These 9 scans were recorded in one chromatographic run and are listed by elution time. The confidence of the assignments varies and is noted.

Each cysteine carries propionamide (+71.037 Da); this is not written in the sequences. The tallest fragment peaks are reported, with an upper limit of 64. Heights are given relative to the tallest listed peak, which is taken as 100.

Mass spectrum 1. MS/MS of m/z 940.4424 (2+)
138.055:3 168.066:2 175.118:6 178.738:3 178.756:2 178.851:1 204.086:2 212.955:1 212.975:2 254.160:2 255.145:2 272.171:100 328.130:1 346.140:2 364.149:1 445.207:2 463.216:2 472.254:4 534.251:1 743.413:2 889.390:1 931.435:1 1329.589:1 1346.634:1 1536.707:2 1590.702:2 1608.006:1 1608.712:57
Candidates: {"(+27.99)-FSTVAGESGSADTVRDPR": "40%"}
Matched peaks: [(175.118, "y1"), (254.160, "y2-18"), (255.145, "y2-17"), (272.171, "y2"), (346.140, "b3-18"), (364.149, "b3"), (445.207, "b4-18"), (463.216, "b4"), (534.251, "b5"), (743.413, "y6"), (931.435, "prec-18^2+"), (1329.589, "y13-17"), (1346.634, "y13"), (1590.702, "b16-18"), (1608.712, "b16")]

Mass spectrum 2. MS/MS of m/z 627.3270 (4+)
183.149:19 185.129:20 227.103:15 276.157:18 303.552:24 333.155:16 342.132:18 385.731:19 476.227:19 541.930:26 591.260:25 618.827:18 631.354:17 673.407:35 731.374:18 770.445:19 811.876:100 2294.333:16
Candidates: {"FNALKVPIPEDKYTAQVDAEEK picked at isotope +1": "90%"}
From protein: ATP synthase peripheral stalk subunit d, mitochondrial (ATP5PD, P13620)
Residues: 74-95
Species: Bos taurus
Matched peaks: [(185.129, "internal AL"), (227.103, "internal PE"), (276.157, "y2"), (333.155, "b3"), (385.731, "b7^2+"), (476.227, "y4"), (591.260, "y5"), (673.407, "b6"), (770.445, "b7"), (811.876, "y14^2+")]

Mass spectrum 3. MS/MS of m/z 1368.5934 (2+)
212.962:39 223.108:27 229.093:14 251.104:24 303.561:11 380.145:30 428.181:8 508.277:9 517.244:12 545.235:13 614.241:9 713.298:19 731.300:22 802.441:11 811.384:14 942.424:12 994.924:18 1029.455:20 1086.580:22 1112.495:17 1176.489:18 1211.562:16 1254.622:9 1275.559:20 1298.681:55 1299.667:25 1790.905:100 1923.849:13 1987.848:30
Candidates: {"GGNIGYGEPSDQADVVM(+15.99)SMSTDDFVK picked at isotope +1": "90%"}
From protein: Hydroxysteroid dehydrogenase-like protein 2 (HSDL2, A4FUZ6)
Residues: 353-378
Species: Bos taurus
Matched peaks: [(229.093, "b3"), (508.277, "y4"), (545.235, "b6-17"), (614.241, "internal PSDQAD"), (731.300, "b8-17"), (811.384, "y7"), (942.424, "y8"), (1029.455, "y9"), (1112.495, "y10-64"), (1176.489, "y10"), (1211.562, "y11-64"), (1275.559, "y11"), (1987.848, "y18")]

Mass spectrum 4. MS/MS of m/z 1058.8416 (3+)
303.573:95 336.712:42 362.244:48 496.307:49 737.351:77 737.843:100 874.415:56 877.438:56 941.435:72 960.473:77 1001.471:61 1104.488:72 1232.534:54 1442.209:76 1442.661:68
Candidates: {"YPGWLSPEACVQAVQAAVQYPYDM(+15.99)GSKK picked at isotope +1": "55%"}
Matched peaks: [(362.244, "y3"), (737.351, "y13^2+"), (877.438, "y16-18^2+"), (941.435, "y8"), (1001.471, "b9"), (1104.488, "y9"), (1232.534, "y10")]

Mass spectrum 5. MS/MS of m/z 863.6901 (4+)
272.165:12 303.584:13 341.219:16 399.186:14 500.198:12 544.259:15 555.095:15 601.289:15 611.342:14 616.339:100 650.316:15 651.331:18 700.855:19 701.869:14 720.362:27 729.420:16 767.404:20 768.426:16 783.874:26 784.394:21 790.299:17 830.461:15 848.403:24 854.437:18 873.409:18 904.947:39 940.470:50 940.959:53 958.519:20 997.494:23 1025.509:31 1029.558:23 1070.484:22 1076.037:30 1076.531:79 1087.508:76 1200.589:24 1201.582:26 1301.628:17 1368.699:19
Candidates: {"LAINQGM(+15.99)EVDLVTGLAIEEACYAQTIPTKDR picked at isotope +2": "90%"}
From protein: AU RNA binding methylglutaconyl-CoA hydratase (AUH, A0AAA9RTD6)
Residues: 291-321
Species: Bos taurus
Matched peaks: [(616.339, "y5"), (729.420, "y6"), (783.874, "y13^2+"), (830.461, "y7"), (848.403, "y14^2+"), (873.409, "b8"), (904.947, "y15^2+"), (940.470, "y16^2+"), (958.519, "y8"), (1025.509, "y18^2+"), (1029.558, "y9"), (1070.484, "b10-17"), (1076.037, "y19^2+"), (1076.531, "y19^2+ M+1"), (1087.508, "b10"), (1200.589, "b11")]

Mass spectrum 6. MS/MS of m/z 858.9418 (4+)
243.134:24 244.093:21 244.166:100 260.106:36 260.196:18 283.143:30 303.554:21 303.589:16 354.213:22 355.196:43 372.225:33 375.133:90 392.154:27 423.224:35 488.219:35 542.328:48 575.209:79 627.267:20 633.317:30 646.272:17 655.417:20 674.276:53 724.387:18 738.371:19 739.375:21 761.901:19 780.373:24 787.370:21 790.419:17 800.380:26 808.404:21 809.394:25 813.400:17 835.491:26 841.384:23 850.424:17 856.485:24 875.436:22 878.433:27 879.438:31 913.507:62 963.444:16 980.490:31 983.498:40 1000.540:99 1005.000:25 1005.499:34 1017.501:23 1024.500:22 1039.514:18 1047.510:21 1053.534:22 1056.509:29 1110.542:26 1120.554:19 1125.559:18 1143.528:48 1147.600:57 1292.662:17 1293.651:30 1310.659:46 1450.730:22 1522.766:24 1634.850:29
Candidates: {"MQDLPPIDLSLVNKDEEAIYFSGNSLGLQPK picked at isotope +1": "90%"}
From protein: Kynureninase (KYNU, A0A3Q1MGN6)
Residues: 83-113
Species: Bos taurus
Matched peaks: [(244.093, "internal QD"), (244.166, "y2"), (260.106, "b2"), (354.213, "y3-18"), (355.196, "y3-17"), (372.225, "y3"), (375.133, "b3"), (423.224, "internal DLPP"), (488.219, "b4"), (542.328, "y5"), (655.417, "y6"), (739.375, "y14-17^2+"), (856.485, "y8"), (913.507, "y9"), (983.498, "y10-17"), (1000.540, "y10"), (1005.000, "b18^2+"), (1005.499, "b9-18"), (1110.542, "b10"), (1147.600, "y11"), (1292.662, "y12-18"), (1293.651, "y12-17"), (1310.659, "y12")]

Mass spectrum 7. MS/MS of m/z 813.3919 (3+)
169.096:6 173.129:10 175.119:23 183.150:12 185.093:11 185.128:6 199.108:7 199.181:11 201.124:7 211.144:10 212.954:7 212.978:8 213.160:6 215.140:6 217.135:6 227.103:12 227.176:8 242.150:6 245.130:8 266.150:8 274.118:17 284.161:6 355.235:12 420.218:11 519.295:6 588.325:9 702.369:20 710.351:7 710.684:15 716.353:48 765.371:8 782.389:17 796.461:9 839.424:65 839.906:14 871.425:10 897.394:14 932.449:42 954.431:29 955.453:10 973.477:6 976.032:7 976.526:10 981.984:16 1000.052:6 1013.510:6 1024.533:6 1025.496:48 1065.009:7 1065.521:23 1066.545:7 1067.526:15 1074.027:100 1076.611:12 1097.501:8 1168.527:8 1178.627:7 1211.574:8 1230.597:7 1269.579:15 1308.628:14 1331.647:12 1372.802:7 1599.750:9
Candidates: {"GSFPSVWNPITYLDHNNLWR, carrying a sodium ion in place of a proton (+21.982 Da) at an undetermined site": "40%"}
Matched peaks: [(175.119, "y1"), (183.150, "internal PI-28"), (185.093, "internal PS"), (211.144, "internal PI"), (215.140, "internal IT"), (217.135, "internal FP-28"), (245.130, "internal FP"), (266.150, "internal PSV-18"), (274.118, "b3-18"), (284.161, "internal PSV"), (420.218, "y6^2+"), (588.325, "y4"), (702.369, "y5"), (716.353, "y17^3+"), (765.371, "y18^3+"), (782.389, "y12^2+"), (839.424, "y6"), (932.449, "y14^2+"), (973.477, "y15-17^2+"), (981.984, "y15^2+"), (1025.496, "y16^2+"), (1065.521, "y17-17^2+"), (1067.526, "b10-18"), (1074.027, "y17^2+"), (1331.647, "b12-18"), (1599.750, "b14")]

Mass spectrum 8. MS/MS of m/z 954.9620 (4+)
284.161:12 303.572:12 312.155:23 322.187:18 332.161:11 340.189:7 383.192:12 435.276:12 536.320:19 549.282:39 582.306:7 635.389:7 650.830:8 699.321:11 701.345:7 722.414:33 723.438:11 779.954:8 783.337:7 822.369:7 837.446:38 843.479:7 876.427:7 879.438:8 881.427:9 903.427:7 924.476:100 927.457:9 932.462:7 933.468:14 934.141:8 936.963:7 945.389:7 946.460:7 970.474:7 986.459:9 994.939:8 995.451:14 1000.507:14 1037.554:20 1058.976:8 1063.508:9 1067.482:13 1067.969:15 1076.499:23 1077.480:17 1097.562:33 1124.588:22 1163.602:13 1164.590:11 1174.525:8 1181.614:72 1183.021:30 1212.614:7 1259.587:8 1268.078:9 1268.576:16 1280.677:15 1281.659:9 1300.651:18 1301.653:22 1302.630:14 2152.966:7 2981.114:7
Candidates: {"SPFFGYSIAGNM(+15.99)DLDRNSYPDVAVGSLSDSVTIFR picked at isotope +3": "80%", "SPFFGYSIAGN(+0.98)M(+15.99)DLDRNSYPDVAVGSLSDSVTIFR picked at isotope +2": "5%"}
Deamidation and a 13C precursor both add about 1 Da.
From protein: Integrin alpha-6 (ITGA6, E1BFQ6)
Residues: 468-502
Species: Bos taurus
Matched peaks for the first candidate: [(312.155, "internal PDV"), (322.187, "y2"), (332.161, "b3"), (383.192, "internal PDVA"), (435.276, "y3"), (536.320, "y4"), (582.306, "y11-18^2+"), (635.389, "y5"), (699.321, "b6"), (722.414, "y6"), (837.446, "y7"), (881.427, "b8-18"), (924.476, "y8"), (970.474, "b9"), (994.939, "b18^2+"), (1037.554, "y9"), (1067.482, "b19-18^2+"), (1067.969, "b19-17^2+"), (1124.588, "y10"), (1163.602, "y11-18"), (1164.590, "y11-17"), (1181.614, "y11"), (1280.677, "y12")]

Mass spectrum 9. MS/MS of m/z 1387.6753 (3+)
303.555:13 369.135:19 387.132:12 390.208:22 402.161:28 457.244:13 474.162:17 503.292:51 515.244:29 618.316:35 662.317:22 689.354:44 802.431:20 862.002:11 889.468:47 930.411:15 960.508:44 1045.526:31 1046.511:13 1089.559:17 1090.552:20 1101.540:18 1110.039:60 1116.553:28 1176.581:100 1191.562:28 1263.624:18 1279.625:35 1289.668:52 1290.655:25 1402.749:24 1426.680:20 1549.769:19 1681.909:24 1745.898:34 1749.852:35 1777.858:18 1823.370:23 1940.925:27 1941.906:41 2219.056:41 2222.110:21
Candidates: {"ASNEIFPSLDKNYQVAYPDCSPVM(+15.99)ILSEASLADLNTR picked at isotope +2": "85%", "ASNEIFPSLDKN(+0.98)YQVAYPDCSPVM(+15.99)ILSEASLADLNTR picked at isotope +1": "10%"}
Deamidation and a 13C precursor both add about 1 Da.
From protein: Mitochondrial amidoxime reducing component 2 (MTARC2, Q1LZH1)
Residues: 190-226
Species: Bos taurus
Matched peaks for the first candidate: [(387.132, "internal PDC"), (390.208, "y3"), (402.161, "b4"), (457.244, "internal PVM(+15.99)I"), (474.162, "internal PDCS"), (503.292, "y4"), (515.244, "b5"), (618.316, "y5"), (662.317, "b6"), (689.354, "y6"), (802.431, "y7"), (889.468, "y8"), (960.508, "y9"), (1089.559, "y10"), (1110.039, "y20^2+"), (1176.581, "y11"), (1191.562, "y21^2+"), (1289.668, "y12"), (1402.749, "y13"), (1549.769, "y14"), (1681.909, "y16-64"), (1745.898, "y16"), (1777.858, "b16"), (1940.925, "b17"), (2219.056, "y20")]

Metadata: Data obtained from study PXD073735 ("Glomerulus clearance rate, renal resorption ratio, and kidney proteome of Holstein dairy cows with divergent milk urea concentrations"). Source species: Bos taurus. enzyme=trypsin. The instrument was Q Exactive HF.